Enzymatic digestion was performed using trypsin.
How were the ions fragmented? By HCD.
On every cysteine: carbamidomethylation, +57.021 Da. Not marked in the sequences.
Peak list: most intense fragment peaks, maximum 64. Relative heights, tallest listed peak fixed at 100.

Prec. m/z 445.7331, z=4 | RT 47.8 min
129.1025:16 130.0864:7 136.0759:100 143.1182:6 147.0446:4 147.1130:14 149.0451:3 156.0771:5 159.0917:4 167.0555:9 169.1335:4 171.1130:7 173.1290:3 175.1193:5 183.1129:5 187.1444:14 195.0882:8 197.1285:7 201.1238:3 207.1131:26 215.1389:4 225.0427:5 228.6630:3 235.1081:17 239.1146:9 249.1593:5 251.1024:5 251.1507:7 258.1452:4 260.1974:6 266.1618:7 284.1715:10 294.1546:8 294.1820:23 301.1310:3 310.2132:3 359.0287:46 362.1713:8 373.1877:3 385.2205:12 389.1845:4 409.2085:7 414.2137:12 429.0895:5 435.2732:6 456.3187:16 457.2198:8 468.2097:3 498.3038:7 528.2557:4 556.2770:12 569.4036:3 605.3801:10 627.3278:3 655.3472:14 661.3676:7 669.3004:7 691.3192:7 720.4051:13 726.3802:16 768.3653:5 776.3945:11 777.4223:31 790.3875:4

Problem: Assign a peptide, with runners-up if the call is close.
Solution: YLHYNVTLDYLTHK
Confidence: almost certain

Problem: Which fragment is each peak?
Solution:
- immonium Y, 136.0759
- y1-H2O, 129.1025
- y1, 147.1130
- b3, 414.2137
- y3, 385.2205
- y6, 776.3945
- y2, 284.1715
- y4, 498.3038
- y2-H2O, 266.1618
- b5, 691.3192
- y1-NH3, 130.0864
- y5, 661.3676
- a2, 249.1593
- int LHYN, 528.2557
- b6, 790.3875
Likely interfering peptide: YAVFDFK, charge 2, m/z 445.23; its peaks: b2 235.1081, y2 294.1820, y3 409.2085, y4 556.2770, y5 655.3472, y6 726.3802